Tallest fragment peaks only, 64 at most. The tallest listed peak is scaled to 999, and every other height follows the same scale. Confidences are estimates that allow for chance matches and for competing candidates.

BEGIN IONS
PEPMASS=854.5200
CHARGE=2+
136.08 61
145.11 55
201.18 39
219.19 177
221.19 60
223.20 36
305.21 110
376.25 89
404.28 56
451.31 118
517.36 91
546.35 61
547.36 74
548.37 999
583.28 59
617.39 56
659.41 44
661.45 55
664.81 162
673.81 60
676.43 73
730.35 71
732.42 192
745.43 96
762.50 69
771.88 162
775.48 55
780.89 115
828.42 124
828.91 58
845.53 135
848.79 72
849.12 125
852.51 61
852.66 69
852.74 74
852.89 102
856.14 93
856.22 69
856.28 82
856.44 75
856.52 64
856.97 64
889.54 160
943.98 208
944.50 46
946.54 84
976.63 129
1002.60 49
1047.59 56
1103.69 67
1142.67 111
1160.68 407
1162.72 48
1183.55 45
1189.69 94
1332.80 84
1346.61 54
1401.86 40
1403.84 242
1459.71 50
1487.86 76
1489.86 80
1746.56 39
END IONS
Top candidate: [+304.2054]-AGLADTLTIPK[+304.2054]
Posterior probability: 99%
Modified residues: an iTRAQ 8-plex tag on the N-terminus and an iTRAQ 8-plex tag on K11
Chemical formula: C63[13C]14H134N18[15N]2O22
Theoretical neutral mass: 1707.0392 Da
Error: -8.0 ppm
Explained intensity: 39%
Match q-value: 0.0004
Protein match: Xaa-Pro aminopeptidase (PHATRDRAFT_11174, B7FVG8)
Residues the ladder does not order: G2-L3, T6-L7, P10-K11
Fragment matches: 305.21 cleaved tag | 376.25 b1 | 546.35 b3 | 548.37 y2 | 617.39 b4 | 661.45 y3 | 732.42 b5 | 762.50 y4 | 845.53 precursor-H2O++ | 946.54 b7 | 976.63 y6 | 1047.59 b8 | 1142.67 b9-H2O | 1160.68 b9 | 1332.80 y10

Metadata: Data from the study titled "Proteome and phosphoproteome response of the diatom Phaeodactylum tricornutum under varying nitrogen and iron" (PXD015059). This one is from Phaeodactylum tricornutum. The sample: material: cells. The protein sample was treated with trypsin for digestion. Mass spectrometer: LTQ Orbitrap Velos.